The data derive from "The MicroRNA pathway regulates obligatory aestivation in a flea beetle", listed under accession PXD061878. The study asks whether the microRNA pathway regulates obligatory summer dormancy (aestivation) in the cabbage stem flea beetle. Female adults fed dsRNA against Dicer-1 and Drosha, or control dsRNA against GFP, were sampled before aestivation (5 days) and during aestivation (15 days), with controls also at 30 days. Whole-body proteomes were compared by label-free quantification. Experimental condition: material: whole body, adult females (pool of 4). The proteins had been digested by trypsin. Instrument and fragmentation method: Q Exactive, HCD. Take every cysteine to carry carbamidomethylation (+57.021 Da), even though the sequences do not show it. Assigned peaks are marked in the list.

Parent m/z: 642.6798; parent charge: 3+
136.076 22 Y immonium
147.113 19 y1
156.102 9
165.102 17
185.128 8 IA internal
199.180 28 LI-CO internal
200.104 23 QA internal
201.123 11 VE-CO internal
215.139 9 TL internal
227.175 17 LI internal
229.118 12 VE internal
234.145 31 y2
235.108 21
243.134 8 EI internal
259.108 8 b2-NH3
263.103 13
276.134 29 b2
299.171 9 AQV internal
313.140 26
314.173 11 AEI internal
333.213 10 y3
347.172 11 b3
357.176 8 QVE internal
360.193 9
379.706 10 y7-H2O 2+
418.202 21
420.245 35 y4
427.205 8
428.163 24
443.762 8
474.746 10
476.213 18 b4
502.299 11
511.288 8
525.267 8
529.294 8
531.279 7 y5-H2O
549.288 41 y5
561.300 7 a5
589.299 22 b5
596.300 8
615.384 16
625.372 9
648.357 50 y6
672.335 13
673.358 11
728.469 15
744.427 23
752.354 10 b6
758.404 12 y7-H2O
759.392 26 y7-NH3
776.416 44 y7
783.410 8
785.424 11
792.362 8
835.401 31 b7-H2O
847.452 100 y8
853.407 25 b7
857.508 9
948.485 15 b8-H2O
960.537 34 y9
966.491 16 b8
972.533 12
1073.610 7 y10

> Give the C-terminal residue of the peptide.
Lysine, i.e. K.

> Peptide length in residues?
17 residues long.

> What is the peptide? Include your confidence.
- FQAEIYTLIAQVESVSK, 99%

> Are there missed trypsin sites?
No site was missed.

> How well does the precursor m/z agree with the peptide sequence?
The calculated m/z equals 642.6788; accordingly, the error equals +1.5 ppm.

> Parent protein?
Paramyosin (PSYICH_LOCUS13448, A0A9P0GES1), residues 152 to 168.